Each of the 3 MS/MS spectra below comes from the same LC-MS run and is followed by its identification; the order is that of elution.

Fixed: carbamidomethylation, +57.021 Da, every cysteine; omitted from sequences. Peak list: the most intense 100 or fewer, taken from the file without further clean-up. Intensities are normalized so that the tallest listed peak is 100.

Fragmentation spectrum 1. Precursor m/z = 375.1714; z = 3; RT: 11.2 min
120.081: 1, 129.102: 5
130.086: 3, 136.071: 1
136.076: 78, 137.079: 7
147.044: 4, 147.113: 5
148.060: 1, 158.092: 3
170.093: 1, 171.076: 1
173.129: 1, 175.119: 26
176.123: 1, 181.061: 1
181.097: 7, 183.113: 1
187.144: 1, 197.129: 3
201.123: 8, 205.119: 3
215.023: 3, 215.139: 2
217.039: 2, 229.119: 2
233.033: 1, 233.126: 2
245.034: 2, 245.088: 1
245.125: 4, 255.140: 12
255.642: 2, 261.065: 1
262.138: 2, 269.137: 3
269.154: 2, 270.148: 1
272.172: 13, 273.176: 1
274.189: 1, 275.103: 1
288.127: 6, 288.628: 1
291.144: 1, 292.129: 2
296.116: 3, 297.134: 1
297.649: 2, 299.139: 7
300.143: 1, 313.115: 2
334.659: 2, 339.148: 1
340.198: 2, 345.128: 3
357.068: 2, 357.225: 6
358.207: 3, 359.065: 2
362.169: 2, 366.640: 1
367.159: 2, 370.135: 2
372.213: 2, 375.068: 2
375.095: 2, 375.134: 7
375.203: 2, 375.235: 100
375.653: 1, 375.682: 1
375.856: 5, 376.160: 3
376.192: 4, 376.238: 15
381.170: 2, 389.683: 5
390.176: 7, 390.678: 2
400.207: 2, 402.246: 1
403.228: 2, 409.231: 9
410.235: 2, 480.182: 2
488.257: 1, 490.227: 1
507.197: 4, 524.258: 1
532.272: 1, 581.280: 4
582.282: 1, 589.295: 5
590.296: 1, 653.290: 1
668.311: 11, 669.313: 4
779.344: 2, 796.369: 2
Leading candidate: YYQSGDHPR selected as M+1 - firm
Backbone bonds with an ion: 7 of 8; Taxon: Homo sapiens; Observed mass: 1122.492 Da (M+1 peak)
Identified fragments:
| m/z | ion |
|---|---|
| 136.076 | Imm-Y |
| 137.079 | Imm-Y isotope |
| 158.092 | y1-NH3 |
| 175.119 | y1 |
| 176.123 | y1 isotope |
| 205.119 | y3(2+) |
| 272.172 | y2 |
| 273.176 | y2 isotope |
| 291.144 | y5(2+) |
| 292.129 | int. YQ |
| 299.139 | a2 |
| 300.143 | a2 isotope |
| 334.659 | y6(2+) |
| 389.683 | y7-H2O(2+) |
| 390.176 | y7-NH3(2+) |
| 390.678 | y7-NH3(2+) isotope |
| 409.231 | y3 |
| 410.235 | y3 isotope |
| 524.258 | y4 |
| 581.280 | y5 |
| 582.282 | y5 isotope |
| 668.311 | y6 |
| 669.313 | y6 isotope |
| 779.344 | y7-NH3 |
| 796.369 | y7 |

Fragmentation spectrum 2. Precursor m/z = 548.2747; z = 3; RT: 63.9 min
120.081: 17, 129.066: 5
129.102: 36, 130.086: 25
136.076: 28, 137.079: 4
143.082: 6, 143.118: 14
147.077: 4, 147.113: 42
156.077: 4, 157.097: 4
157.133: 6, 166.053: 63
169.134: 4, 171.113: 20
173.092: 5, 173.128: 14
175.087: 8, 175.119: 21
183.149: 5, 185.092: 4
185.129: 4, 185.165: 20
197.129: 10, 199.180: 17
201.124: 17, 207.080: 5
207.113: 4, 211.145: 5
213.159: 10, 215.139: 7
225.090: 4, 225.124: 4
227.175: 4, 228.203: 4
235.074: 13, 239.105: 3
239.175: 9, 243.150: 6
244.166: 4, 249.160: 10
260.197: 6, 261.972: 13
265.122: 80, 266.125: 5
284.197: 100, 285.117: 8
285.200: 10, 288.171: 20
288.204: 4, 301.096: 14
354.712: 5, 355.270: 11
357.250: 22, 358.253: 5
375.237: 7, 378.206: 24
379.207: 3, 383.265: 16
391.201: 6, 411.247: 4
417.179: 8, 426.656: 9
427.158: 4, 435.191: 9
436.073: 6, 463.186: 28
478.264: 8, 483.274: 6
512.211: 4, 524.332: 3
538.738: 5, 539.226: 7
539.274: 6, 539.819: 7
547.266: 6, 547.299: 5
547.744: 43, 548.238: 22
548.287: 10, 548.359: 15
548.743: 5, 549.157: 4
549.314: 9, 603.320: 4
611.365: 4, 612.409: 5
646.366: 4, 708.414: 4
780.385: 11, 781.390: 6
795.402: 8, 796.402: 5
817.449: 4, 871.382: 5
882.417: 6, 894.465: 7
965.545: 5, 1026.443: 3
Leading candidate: M(ox)SDTNLSEHAAIPLK - good
Mass error: -0.6 ppm; Backbone bonds with an ion: 8 of 14; Taxon: Homo sapiens; Observed mass: 1641.802 Da
Identified fragments:
| m/z | ion |
|---|---|
| 129.102 | y1-H2O |
| 130.086 | y1-NH3 |
| 147.113 | y1 |
| 207.080 | a2 |
| 235.074 | b2 |
| 260.197 | y2 |
| 357.250 | y3 |
| 358.253 | y3 isotope |
| 375.237 | y7(2+) |
| 483.274 | y9(2+) |
| 539.819 | y10(2+) |
| 612.409 | y6 |
| 965.545 | y9 |

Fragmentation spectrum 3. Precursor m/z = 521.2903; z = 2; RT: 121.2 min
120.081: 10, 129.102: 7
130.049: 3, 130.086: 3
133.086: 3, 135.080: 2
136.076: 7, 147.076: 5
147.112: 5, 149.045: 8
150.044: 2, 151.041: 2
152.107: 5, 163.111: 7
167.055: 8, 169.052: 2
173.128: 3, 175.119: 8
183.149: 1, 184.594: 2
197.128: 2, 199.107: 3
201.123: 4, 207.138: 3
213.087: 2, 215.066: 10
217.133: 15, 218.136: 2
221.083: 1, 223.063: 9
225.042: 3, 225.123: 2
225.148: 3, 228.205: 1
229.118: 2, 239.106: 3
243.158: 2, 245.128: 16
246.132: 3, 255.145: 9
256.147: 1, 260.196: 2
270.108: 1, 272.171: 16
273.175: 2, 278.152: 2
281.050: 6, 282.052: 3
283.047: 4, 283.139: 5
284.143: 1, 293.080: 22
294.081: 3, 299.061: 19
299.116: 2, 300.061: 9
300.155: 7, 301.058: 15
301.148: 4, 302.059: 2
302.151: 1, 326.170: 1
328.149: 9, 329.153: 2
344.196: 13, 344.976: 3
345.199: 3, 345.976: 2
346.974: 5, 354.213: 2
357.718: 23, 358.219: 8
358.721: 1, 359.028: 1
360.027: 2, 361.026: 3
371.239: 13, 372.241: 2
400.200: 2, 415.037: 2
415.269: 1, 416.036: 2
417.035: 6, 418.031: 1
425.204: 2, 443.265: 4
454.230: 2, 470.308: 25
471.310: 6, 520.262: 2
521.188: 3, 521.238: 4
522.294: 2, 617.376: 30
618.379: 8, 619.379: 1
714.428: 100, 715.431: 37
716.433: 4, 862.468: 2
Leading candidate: (ac)-GDLPFVVPR - good
Mass error: +0.5 ppm; Backbone bonds with an ion: 7 of 8; Taxon: Homo sapiens; Observed mass: 1040.566 Da
Identified fragments:
| m/z | ion |
|---|---|
| 120.081 | Imm-F |
| 175.119 | y1 |
| 197.128 | int. VP |
| 201.123 | int. DL-CO |
| 215.066 | b2 |
| 217.133 | int. PF-CO |
| 218.136 | int. PF-CO isotope |
| 229.118 | int. DL |
| 245.128 | int. PF |
| 246.132 | int. PF isotope |
| 255.145 | y2-NH3 |
| 256.147 | y2-NH3 isotope |
| 272.171 | y2 |
| 273.175 | y2 isotope |
| 300.155 | a3 |
| 326.170 | int. DLP |
| 328.149 | b3 |
| 329.153 | b3 isotope |
| 344.196 | int. PFV |
| 345.199 | int. PFV isotope |
| 354.213 | y3-NH3 |
| 357.718 | y6(2+) |
| 358.219 | y6(2+) isotope |
| 358.721 | y6(2+) 2nd isotope |
| 371.239 | y3 |
| 372.241 | y3 isotope |
| 425.204 | b4 |
| 443.265 | int. PFVV |
| 470.308 | y4 |
| 471.310 | y4 isotope |
| 617.376 | y5 |
| 618.379 | y5 isotope |
| 619.379 | y5 2nd isotope |
| 714.428 | y6 |
| 715.431 | y6 isotope |
| 716.433 | y6 2nd isotope |

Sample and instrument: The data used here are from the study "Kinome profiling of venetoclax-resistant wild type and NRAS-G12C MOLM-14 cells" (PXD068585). Organism of origin: Homo sapiens. Cell lysates (1 mg protein) enriched on multiplexed kinase inhibitor beads, eluted, reduced/alkylated, trypsin digested, C18 desalted; 120-min C18 nanoLC gradient, Orbitrap DDA (HCD, 20 dependent scans). Sample conditions: strain: MOLM-14; material: cells; genotype: NRAS G12C; extract: multiplexed kinase inhibitor bead enrichment. Enzymatic digestion was performed using trypsin. Fragmentation by HCD; spectra measured on Q Exactive HF.